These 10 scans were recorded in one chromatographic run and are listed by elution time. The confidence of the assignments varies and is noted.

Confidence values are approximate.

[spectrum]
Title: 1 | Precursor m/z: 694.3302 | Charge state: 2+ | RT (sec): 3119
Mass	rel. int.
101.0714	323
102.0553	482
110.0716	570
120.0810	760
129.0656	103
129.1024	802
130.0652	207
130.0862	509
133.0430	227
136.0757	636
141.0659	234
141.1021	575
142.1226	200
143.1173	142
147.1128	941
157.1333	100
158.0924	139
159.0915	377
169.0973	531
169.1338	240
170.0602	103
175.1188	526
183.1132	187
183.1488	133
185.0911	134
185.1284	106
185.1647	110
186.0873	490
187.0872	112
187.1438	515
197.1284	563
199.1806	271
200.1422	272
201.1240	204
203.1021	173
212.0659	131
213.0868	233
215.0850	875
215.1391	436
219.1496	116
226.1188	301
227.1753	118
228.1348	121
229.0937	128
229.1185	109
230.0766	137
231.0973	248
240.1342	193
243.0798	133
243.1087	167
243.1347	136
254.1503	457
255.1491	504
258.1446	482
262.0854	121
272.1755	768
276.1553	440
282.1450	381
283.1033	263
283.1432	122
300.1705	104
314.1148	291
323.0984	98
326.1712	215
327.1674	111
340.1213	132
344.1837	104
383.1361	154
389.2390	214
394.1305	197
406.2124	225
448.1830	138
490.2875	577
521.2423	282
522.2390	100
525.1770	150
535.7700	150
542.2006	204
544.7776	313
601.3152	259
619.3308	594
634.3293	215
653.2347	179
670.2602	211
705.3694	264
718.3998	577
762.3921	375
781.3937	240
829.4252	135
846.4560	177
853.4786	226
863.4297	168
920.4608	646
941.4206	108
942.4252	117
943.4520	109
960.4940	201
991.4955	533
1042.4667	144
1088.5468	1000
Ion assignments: 147.1128 (y1), 276.1553 (y2), 389.2390 (y3), 490.2875 (y4), 619.3308 (y5), 718.3998 (y6), 846.4560 (y7), 960.4940 (y8), 243.0798 (b2), 314.1148 (b3), 542.2006 (b5), 670.2602 (b6), 129.1024 (y1-H2O), 130.0862 (y1-NH3), 258.1446 (y2-H2O), 601.3152 (y5-H2O), 829.4252 (y7-NH3), 525.1770 (b5-NH3), 653.2347 (b6-NH3), 215.0850 (a2), 326.1712 (int. ETL-H2O), 344.1837 (int. ETL), 101.0714 (imm(Q)), 102.0553 (imm(E))
ID: C(+39.99)VANNQVETLEK [75%]; or something unlisted [25%]

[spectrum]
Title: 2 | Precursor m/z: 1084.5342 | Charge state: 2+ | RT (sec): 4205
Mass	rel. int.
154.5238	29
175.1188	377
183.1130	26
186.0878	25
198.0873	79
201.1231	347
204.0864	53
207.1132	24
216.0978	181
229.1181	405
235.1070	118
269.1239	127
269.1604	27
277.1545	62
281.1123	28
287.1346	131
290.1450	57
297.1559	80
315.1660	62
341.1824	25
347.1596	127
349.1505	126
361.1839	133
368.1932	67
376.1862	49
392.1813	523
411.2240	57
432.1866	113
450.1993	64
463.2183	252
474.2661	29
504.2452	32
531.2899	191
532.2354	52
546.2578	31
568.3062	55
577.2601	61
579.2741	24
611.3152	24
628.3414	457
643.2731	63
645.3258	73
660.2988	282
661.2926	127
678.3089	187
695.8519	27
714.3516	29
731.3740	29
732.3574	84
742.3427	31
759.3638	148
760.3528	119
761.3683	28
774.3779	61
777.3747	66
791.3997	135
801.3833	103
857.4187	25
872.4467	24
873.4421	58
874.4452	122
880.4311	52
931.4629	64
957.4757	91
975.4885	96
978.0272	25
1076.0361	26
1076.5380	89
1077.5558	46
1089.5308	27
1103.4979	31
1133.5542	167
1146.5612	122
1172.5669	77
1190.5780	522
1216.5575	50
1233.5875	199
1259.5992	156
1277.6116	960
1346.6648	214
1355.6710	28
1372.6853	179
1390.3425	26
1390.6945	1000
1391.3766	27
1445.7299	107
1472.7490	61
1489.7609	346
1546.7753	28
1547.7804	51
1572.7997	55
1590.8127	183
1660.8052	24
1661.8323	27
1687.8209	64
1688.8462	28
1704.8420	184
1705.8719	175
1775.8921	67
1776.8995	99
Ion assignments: 175.1188 (y1), 290.1450 (y2), 1390.6945 (y11), 695.8519 (y11²⁺), 1489.7609 (y12), 1590.8127 (y13), 229.1181 (b2), 376.1862 (b3), 463.2183 (b4), 628.3414 (y5-H2O), 1372.6853 (y11-H2O), 1472.7490 (y12-NH3), 1572.7997 (y13-H2O), 1687.8209 (y14-H2O), 760.3528 (b7-H2O), 201.1231 (a2)
ID: LDFSDTVMQ(+0.98)QKLDDIKDR [45%]; or LDFSDTMVQ(+0.98)QKLDDIKDR [15%]; or LDFSDTMVQQ(+0.98)KLDDIKDR [10%]; or something unlisted [30%]

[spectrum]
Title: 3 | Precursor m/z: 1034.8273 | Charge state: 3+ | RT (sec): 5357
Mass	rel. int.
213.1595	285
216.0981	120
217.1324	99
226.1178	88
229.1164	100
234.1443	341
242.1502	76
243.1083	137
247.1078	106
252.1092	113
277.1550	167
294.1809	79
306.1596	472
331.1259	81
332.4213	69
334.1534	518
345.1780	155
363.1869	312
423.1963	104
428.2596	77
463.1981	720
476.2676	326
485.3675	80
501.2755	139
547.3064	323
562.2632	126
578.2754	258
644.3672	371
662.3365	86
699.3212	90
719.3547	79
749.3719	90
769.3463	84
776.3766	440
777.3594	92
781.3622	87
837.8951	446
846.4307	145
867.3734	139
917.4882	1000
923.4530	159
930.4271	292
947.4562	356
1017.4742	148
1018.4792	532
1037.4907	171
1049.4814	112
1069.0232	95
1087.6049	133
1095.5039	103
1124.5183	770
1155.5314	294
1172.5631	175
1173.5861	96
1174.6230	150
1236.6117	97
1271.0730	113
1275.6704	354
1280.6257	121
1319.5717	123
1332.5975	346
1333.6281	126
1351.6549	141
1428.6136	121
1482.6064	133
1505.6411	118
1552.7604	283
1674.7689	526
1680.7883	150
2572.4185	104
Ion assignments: 234.1443 (y2), 363.1869 (y3), 476.2676 (y4), 547.3064 (y5), 662.3365 (y6), 776.3766 (y7), 923.4530 (y8), 1037.4907 (y9), 1124.5183 (y10), 1351.6549 (y12), 213.1595 (b2), 947.4562 (b8), 1172.5631 (b11), 345.1780 (y3-H2O), 1333.6281 (y12-H2O), 930.4271 (b8-NH3), 1155.5314 (b11-NH3), 226.1178 (int. PAG), 242.1502 (int. AGL), 331.1259 (int. SEN)
ID: VITNQYNNPAGLYSSENISNFNN(+0.98)ALESK [85%]; or something unlisted [15%]
Mods: deamidation on N23
Bond coverage: 13 of 27
Residues whose order the peaks leave open: V1-I2, T3-N8, P9-G11, L12-E16, N17-I18, S27-K28

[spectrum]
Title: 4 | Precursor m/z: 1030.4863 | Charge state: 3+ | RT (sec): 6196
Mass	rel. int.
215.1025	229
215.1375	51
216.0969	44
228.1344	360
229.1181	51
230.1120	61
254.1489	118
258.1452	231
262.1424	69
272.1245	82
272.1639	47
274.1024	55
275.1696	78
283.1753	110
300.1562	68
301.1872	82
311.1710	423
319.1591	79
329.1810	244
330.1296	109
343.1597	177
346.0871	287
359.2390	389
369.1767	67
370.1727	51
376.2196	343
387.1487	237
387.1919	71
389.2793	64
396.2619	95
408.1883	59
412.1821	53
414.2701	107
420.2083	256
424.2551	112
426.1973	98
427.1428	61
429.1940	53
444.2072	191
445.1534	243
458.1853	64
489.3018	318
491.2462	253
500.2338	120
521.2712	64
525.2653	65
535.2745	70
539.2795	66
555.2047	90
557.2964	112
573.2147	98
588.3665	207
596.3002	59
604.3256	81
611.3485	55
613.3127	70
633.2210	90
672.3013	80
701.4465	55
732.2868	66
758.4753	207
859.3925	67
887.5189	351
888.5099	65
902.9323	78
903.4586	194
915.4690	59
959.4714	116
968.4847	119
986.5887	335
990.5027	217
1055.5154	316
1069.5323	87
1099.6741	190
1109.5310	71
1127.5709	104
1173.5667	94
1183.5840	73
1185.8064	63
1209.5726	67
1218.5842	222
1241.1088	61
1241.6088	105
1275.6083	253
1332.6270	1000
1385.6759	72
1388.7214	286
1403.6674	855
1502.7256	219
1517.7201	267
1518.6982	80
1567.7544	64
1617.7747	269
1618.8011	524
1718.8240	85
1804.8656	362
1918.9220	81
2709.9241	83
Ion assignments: 262.1424 (y2), 319.1591 (y3), 420.2083 (y4), 491.2462 (y5), 604.3256 (y6), 990.5027 (y10), 1127.5709 (y11), 1241.6088 (y12), 1517.7201 (y14), 1804.8656 (y17), 902.9323 (y17²⁺), 959.4714 (y18²⁺), 1173.5667 (y22²⁺), 228.1344 (b3), 343.1597 (b4), 458.1853 (b5), 573.2147 (b6), 1385.6759 (b27²⁺), 555.2047 (b6-H2O)
ID: GAVDDDVAEADIISTVEFNHSGELLATGDK as its M+1 isotope [35%]; or something unlisted [65%]

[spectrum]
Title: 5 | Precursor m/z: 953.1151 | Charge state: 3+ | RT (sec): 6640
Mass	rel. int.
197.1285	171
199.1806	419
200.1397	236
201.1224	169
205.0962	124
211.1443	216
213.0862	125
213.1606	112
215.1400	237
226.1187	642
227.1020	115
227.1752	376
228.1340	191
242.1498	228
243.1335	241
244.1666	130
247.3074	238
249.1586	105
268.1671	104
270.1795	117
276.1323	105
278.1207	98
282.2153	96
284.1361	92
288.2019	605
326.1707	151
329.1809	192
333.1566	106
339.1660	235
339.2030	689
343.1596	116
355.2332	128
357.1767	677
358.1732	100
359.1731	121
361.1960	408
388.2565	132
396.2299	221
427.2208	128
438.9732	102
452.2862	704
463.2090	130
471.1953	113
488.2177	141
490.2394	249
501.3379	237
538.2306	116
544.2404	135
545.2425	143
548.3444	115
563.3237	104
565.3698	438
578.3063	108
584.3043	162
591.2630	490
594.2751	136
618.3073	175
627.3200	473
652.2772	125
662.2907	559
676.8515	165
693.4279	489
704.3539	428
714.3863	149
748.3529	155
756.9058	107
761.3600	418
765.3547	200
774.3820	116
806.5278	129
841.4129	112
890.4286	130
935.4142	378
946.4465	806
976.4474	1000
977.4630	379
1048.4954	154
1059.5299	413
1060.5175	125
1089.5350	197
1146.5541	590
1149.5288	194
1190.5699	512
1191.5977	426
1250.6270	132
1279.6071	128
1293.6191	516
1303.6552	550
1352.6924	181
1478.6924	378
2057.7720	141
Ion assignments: 361.1960 (y2), 490.2394 (y3), 662.2907 (y5), 761.3600 (y6), 976.4474 (y8), 1089.5350 (y9), 1146.5541 (y10), 1293.6191 (y11), 1478.6924 (y13), 228.1340 (b2), 329.1809 (b3), 652.2772 (b5), 765.3547 (b6), 471.1953 (b4-H2O), 200.1397 (a2), 946.4465 (precursor-H2O³⁺), 268.1671 (int. PLG), 326.1707 (int. DPL), 333.1566 (int. GQF), 538.2306 (int. TC(+57.02)YI)
ID: QVTC(+57.02)YITEGDPLGQFGISQVGDEWR as its M+2 isotope [98%]
Mods: carbamidomethylation on C4
Bond coverage: 13 of 24
Residues whose order the peaks leave open: Q1-V2, C4-Y5, T7-L12, G13-Q14, S18-Q19, G21-D22, W24-R25

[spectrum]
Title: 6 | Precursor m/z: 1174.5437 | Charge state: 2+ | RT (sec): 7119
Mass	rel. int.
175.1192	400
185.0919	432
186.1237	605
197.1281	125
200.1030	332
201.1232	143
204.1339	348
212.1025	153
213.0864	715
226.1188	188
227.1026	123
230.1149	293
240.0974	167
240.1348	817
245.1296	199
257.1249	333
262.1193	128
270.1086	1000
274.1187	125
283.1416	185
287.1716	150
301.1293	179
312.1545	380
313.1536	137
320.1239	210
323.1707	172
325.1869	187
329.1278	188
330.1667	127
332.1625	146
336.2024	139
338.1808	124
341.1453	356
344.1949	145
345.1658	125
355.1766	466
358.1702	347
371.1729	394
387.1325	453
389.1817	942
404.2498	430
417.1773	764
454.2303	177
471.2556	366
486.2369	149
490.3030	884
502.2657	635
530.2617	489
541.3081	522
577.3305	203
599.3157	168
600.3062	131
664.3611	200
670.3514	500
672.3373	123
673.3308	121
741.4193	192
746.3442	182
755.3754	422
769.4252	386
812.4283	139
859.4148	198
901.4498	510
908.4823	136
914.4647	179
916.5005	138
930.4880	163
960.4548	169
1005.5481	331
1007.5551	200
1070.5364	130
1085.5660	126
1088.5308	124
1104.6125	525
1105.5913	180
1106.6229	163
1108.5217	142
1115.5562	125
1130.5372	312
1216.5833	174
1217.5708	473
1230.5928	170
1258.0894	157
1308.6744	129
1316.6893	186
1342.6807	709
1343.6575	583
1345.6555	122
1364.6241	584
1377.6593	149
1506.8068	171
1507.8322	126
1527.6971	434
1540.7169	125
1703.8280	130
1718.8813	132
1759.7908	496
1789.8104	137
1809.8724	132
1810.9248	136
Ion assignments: 490.3030 (y4), 577.3305 (y5), 664.3611 (y6), 914.4647 (y8), 1130.5372 (y10), 1217.5708 (y11), 1364.6241 (y12), 1527.6971 (y13), 355.1766 (b3-H2O)
ID: VSWWNFYFSSESYSSPFVK as its M+1 isotope [85%]; or VSWWN(+0.98)FYFSSESYSSPFVK [5%]
The extra dalton could be deamidation or an isotope peak.
Mods: none
Bond coverage: 8 of 18
Residues whose order the peaks leave open: V1-F6, S10-E11, S12-Y13, P16-K19

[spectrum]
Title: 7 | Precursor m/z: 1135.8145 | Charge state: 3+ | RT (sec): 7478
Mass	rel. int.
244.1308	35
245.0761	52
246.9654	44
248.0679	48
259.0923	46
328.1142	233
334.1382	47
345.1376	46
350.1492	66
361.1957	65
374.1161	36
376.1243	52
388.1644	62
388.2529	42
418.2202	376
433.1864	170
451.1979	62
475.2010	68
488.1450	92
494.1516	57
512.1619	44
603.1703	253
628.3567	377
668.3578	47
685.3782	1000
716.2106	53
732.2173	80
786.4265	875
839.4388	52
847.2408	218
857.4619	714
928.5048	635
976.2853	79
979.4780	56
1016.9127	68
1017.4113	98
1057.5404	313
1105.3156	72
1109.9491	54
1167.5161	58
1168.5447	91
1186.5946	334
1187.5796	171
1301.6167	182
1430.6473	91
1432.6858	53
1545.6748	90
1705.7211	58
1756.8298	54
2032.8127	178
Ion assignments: 361.1957 (y2), 418.2202 (y3), 628.3567 (y5), 685.3782 (y6), 786.4265 (y7), 857.4619 (y8), 928.5048 (y9), 1057.5404 (y10), 1186.5946 (y11), 1301.6167 (y12), 1430.6473 (y13), 1545.6748 (y14), 1705.7211 (y15), 2032.8127 (y18), 1016.9127 (y18²⁺), 1109.9491 (y19²⁺), 350.1492 (b2), 451.1979 (b3), 668.3578 (y6-NH3), 839.4388 (y8-H2O), 433.1864 (b3-H2O), 1167.5161 (b9-H2O), 244.1308 (int. AAT), 245.0761 (int. DE), 248.0679 (int. SC(+57.02)), 259.0923 (int. EE), 328.1142 (int. PDD), 388.1644 (int. C(+57.02)QV), 488.1450 (int. PDDC(+57.02)), 603.1703 (int. PDDC(+57.02)D), 732.2173 (int. PDDC(+57.02)DE), 1017.4113 (y18²⁺ iso1)
ID: YWTLFSC(+57.02)QVWPDDC(+57.02)DEDEEAATGPLGWR as its M+2 isotope [95%]
Mods: carbamidomethylation on C7 and carbamidomethylation on C14
Bond coverage: 17 of 27
Residues whose order the peaks leave open: Y1-W2, L4-V9, P11-D13, P24-L25, W27-R28

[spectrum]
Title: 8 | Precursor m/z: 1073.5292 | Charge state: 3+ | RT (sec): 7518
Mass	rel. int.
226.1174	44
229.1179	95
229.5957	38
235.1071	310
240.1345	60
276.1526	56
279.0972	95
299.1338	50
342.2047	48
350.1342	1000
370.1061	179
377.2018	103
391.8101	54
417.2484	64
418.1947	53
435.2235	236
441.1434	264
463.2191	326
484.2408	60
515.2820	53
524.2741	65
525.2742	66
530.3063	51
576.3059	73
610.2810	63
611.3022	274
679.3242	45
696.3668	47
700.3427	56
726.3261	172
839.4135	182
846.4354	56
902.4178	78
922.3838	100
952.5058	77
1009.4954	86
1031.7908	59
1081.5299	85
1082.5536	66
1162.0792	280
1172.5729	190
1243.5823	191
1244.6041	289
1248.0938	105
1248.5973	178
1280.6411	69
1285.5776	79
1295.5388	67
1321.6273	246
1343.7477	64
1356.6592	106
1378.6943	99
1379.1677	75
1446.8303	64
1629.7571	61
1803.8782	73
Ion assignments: 276.1526 (y2), 377.2018 (y3), 524.2741 (y4), 611.3022 (y5), 726.3261 (y6), 839.4135 (y7), 952.5058 (y8), 1081.5299 (y9), 1244.6041 (y10), 1162.0792 (y20²⁺), 1248.0938 (y22²⁺), 1321.6273 (y23²⁺), 235.1071 (b2), 350.1342 (b3), 463.2191 (b4), 576.3059 (b5), 700.3427 (b13-H2O²⁺), 435.2235 (a4), 229.1179 (int. DI), 279.0972 (int. YD), 342.2047 (int. DIL), 525.2742 (y4 iso1), 1248.5973 (y22²⁺ iso1)
ID: AYDILFGDTPRPAQAEDLYEILDSFTEK as its M+1 isotope [99%]
Mods: none
Bond coverage: 15 of 27
Residues whose order the peaks leave open: A1-Y2, G7-D8, T9-L18, E27-K28

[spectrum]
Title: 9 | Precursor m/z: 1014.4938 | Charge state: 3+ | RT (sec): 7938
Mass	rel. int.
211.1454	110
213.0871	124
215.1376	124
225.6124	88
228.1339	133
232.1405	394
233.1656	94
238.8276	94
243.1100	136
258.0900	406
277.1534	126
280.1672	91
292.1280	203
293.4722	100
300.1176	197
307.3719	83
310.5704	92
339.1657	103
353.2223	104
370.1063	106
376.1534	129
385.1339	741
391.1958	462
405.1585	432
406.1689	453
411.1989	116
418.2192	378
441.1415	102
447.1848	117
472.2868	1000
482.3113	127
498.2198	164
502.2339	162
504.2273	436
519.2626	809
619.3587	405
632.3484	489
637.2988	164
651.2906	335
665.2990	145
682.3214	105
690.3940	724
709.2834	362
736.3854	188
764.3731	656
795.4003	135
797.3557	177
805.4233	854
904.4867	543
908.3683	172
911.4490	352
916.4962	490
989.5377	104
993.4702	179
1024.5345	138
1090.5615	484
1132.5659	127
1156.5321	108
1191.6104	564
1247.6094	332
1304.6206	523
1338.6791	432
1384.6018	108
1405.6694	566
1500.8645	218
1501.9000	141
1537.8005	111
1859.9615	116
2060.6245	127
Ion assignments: 232.1405 (y2), 418.2192 (y3), 519.2626 (y4), 632.3484 (y5), 916.4962 (y8), 1132.5659 (y10), 1247.6094 (y11), 1304.6206 (y12), 1405.6694 (y13), 665.2990 (b5), 764.3731 (b6), 911.4490 (b7), 1024.5345 (b8), 502.2339 (y4-NH3), 233.1656 (a2), 736.3854 (a6), 385.1339 (int. PDGD), 405.1585 (int. PC(+57.02)F), 498.2198 (int. PDGDI), 504.2273 (int. PC(+57.02)FV), 651.2906 (int. PC(+57.02)FVF)
ID: FIPC(+57.02)FVFLPDGDILTGDSEGNILTWGR as its M+2 isotope [90%]
Mods: carbamidomethylation on C4
Bond coverage: 13 of 26
Residues whose order the peaks leave open: F1-F5, P9-L14, S18-E19, G20-I22, G26-R27
Probably co-isolated: YQNLYIPSDFFDAQFTWVDAFPLSR (3+, m/z 1014.16): 292.1280 (b2), 406.1689 (b3), 472.2868 (y4), 619.3587 (y5), 682.3214 (b5), 690.3940 (y6), 795.4003 (b6), 805.4233 (y7), 904.4867 (y8), 1090.5615 (y9), 1191.6104 (y10), 1338.6791 (y11)

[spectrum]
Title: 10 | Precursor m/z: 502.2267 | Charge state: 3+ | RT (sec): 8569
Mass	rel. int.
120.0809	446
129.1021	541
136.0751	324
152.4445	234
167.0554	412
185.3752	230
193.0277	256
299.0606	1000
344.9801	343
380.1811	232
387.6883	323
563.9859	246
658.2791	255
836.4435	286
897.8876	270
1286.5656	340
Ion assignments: no ion series assigned
ID: KDC(+57.02)PWPC(+57.02)PKC(+57.02)R as its M+1 isotope [45%]; or something unlisted [55%]

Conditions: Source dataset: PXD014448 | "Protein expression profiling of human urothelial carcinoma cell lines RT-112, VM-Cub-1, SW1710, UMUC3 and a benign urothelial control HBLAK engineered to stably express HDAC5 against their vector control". The material is from Homo sapiens. Cells lysed in urea/thiourea/CHAPS buffer, proteins stacked in acrylamide gel, in-gel trypsin digestion; label-free LC-MS on Ultimate 3000 RSLC with 2 h gradient and Q Exactive Plus, data-dependent top10; MaxQuant LFQ. Conditions of this sample: strain: RT-112; material: cultured cells; genotype: HDAC5 overexpression (lentiviral); health: urothelial carcinoma; medium: DMEM GlutaMAX with 10% fetal calf serum. Cleavage enzyme: trypsin. Peptide fragmentation: HCD.